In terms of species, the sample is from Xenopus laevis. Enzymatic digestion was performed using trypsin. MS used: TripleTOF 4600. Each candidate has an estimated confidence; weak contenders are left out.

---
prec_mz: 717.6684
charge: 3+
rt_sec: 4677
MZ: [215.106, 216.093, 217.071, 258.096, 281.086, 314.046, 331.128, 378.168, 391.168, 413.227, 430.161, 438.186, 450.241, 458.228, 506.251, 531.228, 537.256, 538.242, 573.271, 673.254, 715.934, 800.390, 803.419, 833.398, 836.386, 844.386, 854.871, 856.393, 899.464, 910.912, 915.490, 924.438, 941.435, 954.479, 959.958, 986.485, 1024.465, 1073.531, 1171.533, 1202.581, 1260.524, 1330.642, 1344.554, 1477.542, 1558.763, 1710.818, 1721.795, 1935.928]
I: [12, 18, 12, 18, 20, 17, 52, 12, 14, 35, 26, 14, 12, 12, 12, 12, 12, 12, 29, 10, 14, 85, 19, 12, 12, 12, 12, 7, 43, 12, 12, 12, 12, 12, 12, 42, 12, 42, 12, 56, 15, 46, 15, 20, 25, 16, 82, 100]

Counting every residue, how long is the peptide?
19 residues.

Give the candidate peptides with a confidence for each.
SQDVYDLQESSVGGIC[Carbamidomethyl]HTR
Probability: 0.99

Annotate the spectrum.
internal-DV 215.106; b3 331.128; internal-DVY 378.168; y3 413.227; y8^2+ 450.241; internal-LQES 458.228; y10^2+ 537.256; y4 573.271; y7 800.390; y8 899.464; y17-NH3^2+ 959.958; y9 986.485; y10 1073.531; y11 1202.581; y12 1330.642; y14 1558.763; y15 1721.795; y17 1935.928

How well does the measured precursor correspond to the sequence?
Expected m/z 717.6639; deviation +6.3 ppm.

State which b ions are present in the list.
b3.